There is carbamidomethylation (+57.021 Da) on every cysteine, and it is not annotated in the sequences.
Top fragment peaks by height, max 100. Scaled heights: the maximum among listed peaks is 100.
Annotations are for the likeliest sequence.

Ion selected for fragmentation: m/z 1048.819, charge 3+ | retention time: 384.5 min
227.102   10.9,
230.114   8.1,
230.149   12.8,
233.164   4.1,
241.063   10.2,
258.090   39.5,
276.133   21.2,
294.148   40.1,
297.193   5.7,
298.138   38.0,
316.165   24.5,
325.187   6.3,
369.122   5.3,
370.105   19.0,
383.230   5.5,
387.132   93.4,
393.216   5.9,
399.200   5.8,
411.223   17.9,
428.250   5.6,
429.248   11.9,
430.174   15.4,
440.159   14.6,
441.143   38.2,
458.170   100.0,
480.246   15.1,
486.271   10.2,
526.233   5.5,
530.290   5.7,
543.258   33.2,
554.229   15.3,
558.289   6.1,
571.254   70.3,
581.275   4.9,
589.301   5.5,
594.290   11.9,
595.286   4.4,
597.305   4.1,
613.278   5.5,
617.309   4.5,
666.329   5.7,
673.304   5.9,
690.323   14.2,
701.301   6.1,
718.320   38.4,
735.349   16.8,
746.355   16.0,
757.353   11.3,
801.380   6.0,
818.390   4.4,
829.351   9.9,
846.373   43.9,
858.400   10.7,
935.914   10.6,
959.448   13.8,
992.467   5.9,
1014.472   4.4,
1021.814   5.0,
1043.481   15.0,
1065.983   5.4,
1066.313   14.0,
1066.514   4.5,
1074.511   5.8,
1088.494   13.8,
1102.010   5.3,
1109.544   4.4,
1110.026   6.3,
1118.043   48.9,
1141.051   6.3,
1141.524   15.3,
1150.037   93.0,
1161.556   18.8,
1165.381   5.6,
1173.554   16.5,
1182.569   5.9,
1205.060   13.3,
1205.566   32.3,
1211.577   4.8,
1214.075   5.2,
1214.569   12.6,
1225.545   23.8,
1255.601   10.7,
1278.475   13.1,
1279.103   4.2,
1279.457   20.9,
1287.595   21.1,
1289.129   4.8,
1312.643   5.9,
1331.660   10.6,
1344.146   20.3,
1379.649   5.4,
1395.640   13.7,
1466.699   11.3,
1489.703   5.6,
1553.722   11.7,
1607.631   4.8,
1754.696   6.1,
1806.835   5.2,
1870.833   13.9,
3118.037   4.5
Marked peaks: {"y2 +M(+15.99)K": 294.148, "y3 +V": 393.216, "y4 +S": 480.246, "y5 +N": 594.290, "y6 +Y": 757.353, "y7 +T": 858.400, "y8 +T": 959.448, "y9 +E": 1088.494, "y10 +H": 1225.545, "y10++": 613.278, "y12 +GI": 1395.640, "y13 +A": 1466.699, "y14 +S": 1553.722, "y17 +GME": 1870.833, "y17++": 935.914, "y18++ +L": 992.467, "y19++ +F": 1065.983, "y21++ +PA": 1150.037, "y22++ +Q": 1214.075, "y23++ +F": 1287.595, "y24++ +L": 1344.146, "y25++ +A": 1379.649, "b2 +CP": 258.090, "b3 +E": 387.132, "b4 +A": 458.170, "b5 +L": 571.254, "b6 +F": 718.320, "b7 +Q": 846.373, "b9 +PA": 1014.472, "b10 +F": 1161.556, "b12 +LG": 1331.660, "b17": 1806.835, "y2-CH4SO": 230.149, "y5-CH4SO": 530.290, "y10-CH4SO++": 581.275, "y21-CH4SO++": 1118.043, "y21-H2O++": 1141.051, "y21-NH3++": 1141.524, "y22-H2O++": 1205.060, "y22-NH3++": 1205.566, "y23-CH4SO++": 1255.601, "y23-NH3++": 1279.103, "b3-H2O": 369.122, "b4-H2O": 440.159, "b7-NH3": 829.351, "a4": 430.174, "a5": 543.258, "a6": 690.323, "a7": 818.390, "int. PE": 227.102, "int. FQ": 276.133, "int. PEA": 298.138, "int. PAF": 316.165, "int. PEAL": 411.223, "int. PAFL": 429.248, "int. LFQP": 486.271, "int. PEALF": 558.289, "int. PAFLGM": 617.309, "y22++ isotope": 1214.569}
First choice: CPEALFQPAFLGMESAGIHETTYNSVM(+15.99)K
Match confidence: 99%
Lower-ranked matches: none found
Elemental formula: C138H210N34O44S3
Theoretical neutral mass: 3143.4402 Da
Bonds covered: 23 of 27
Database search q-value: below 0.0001
Protein: Actin (actin, Q7YTV5)
Position in protein: 258-285
Neutral mass: 3143.435 Da
Order not shown by the fragments: C1-P2, P8-A9, M13-E14, M27-K28

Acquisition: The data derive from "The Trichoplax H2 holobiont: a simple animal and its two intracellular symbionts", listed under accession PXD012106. The analysed material came from Trichoplax sp. H2. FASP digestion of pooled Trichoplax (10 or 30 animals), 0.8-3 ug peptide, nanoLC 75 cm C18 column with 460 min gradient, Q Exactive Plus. The sample was digested using trypsin. Fragmentation: HCD.